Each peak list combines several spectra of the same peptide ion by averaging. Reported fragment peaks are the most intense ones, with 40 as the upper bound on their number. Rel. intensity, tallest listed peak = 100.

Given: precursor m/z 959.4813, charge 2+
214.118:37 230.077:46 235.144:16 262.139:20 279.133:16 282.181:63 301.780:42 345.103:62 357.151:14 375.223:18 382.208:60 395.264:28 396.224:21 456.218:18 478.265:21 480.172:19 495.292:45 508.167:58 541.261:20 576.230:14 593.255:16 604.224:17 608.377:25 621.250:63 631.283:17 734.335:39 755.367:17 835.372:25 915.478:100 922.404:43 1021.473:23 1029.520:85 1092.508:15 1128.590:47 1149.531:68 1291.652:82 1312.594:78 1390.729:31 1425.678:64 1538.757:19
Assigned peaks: 262.139 y2 | 375.223 y3 | 541.261 internal-PTNEV | 915.478 y8 | 1029.520 y9 | 1128.590 y10 | 1291.652 y11 | 1390.729 y12
Candidate: AVNN[Deamidated]QVYVNPTNEVIDK
Match probability: 0.50
Other contenders: AVN[Deamidated]NQVYVNPTNEVIDK, 0.40
The site of the modification is ambiguous.
Protein: Phosphoenolpyruvate-protein phosphotransferase (ptsI, P08839)

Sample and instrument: Sample: Escherichia coli. These are HCD spectra.